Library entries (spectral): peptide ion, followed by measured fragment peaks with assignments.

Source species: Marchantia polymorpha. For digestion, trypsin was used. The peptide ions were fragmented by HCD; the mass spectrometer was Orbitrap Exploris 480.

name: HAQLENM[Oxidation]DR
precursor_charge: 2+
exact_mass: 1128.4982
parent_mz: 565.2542
mass: [129.102,138.066,147.113,147.658,175.119,179.090,181.108,209.103,244.142,246.157,319.151,337.162,450.245,487.226,515.739,523.248,533.256,535.738,547.265,551.224,556.248,556.748,557.241,605.105,616.269,635.108,680.264,729.351,793.353,839.403,840.387,857.409,921.401,928.449,952.416,992.443,1048.489,1090.512,1091.498,1108.523,1172.572]
relInt: [19,9,7,6,39,7,59,100,6,7,31,8,8,13,9,10,57,17,8,7,7,42,15,6,10,7,9,27,17,8,15,72,31,62,13,31,9,8,13,10,7]
annotation: [null,null,null,null,"y1",null,"a2","b2",null,null,"b3-H2O","b3","b4","y4-CH4SO",null,null,"p-CH4SO^2",null,null,"y4","p-H2O^2","p-NH3^2",null,null,"y5-CH4SO",null,"y5","y6-CH4SO","y6",null,null,"y7-CH4SO","y7","y8-CH4SO",null,"y8",null,null,null,null,null]
Assignment confidence: very high, 99%

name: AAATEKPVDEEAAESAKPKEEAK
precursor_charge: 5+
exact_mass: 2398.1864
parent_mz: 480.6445
mass: [129.102,130.086,143.081,145.097,147.113,155.081,169.097,169.133,173.092,197.128,200.139,201.087,203.102,214.118,217.082,218.150,226.155,231.097,240.134,241.082,245.076,259.092,284.124,312.155,347.191,366.865,415.242,441.195,450.760,472.738,476.234,494.276,526.747,549.792,555.273,558.797,569.293,570.240,594.316,609.969,629.835,652.669,670.343,683.372,685.349,685.852,694.357,698.331,701.381,729.367,741.375,758.878,799.380,816.387,829.476,841.437,870.420,900.532,905.447,914.451,970.478,987.546,999.460,1116.591]
relInt: [100,10,65,12,15,6,5,8,20,4,8,9,4,9,4,24,4,5,12,4,7,4,5,5,5,4,6,5,5,5,5,31,4,16,5,33,7,6,32,4,33,6,7,5,5,5,9,7,47,4,8,5,6,7,7,4,9,5,5,17,5,9,6,6]
annotation: ["y1-H2O","y1-NH3","b2","internal-AT-CO","y1","internal-AT-H2O",null,"internal-PV-CO","internal-AT","internal-PV","y2-H2O","internal-EA","internal-TE-CO","b3","internal-ES","y2","internal-KP","internal-TE",null,"internal-EE-H2O","internal-DE","internal-EE",null,"internal-PVD","y3",null,"y7^2","internal-PVDE","y8^2",null,"y4","y9^2",null,"y10-H2O^2","b6-NH3","y10^2",null,"internal-PVDEE","y11^2","y17^3","y12^2","y18^3",null,"y6-H2O","y13-H2O^2","y13-H2O^2 13C","y13^2",null,"y6","y20^3",null,"y14^2",null,"y15^2","y7",null,null,null,"y17-H2O^2","y17^2",null,"y9",null,"y10"]
Assignment confidence: very high, 99%

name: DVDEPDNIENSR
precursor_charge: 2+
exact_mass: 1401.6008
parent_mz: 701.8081
mass: [127.086,132.058,142.086,169.097,175.119,181.061,185.055,185.092,187.108,199.071,209.092,213.087,215.102,217.082,245.077,258.145,262.151,312.118,327.130,330.129,359.167,360.104,372.140,376.194,393.140,412.218,431.176,438.161,439.145,440.214,459.172,463.719,464.211,472.725,487.225,488.209,505.236,506.231,515.219,551.245,569.257,576.750,618.320,715.334,732.363,830.362,847.390,858.358,926.432,927.417,944.442,1055.475,1073.484,1170.500,1171.487,1188.511]
relInt: [2,1,3,2,4,1,4,2,71,1,1,4,31,7,21,2,7,3,6,26,2,2,4,8,1,2,2,1,1,3,2,1,3,20,2,1,18,2,2,1,2,2,7,2,25,2,15,3,2,6,100,4,11,2,2,22]
annotation: [null,null,null,null,"y1",null,null,"internal-PD-CO","a2",null,null,"internal-PD","b2","internal-DE-CO","internal-DE",null,"y2","b3-H2O","internal-PDN","b3","y3-NH3",null,null,"y3",null,null,"a4",null,null,"internal-PDNI","b4","y8-H2O^2","y8-NH3^2","y8^2","y4-H2O","y4-NH3","y4",null,null,null,"internal-PDNIE",null,"y5","y6-NH3","y6","y7-NH3","y7",null,"y8-H2O","y8-NH3","y8","y9-H2O","y9","y10-H2O","y10-NH3","y10"]
Assignment confidence: very high, 99%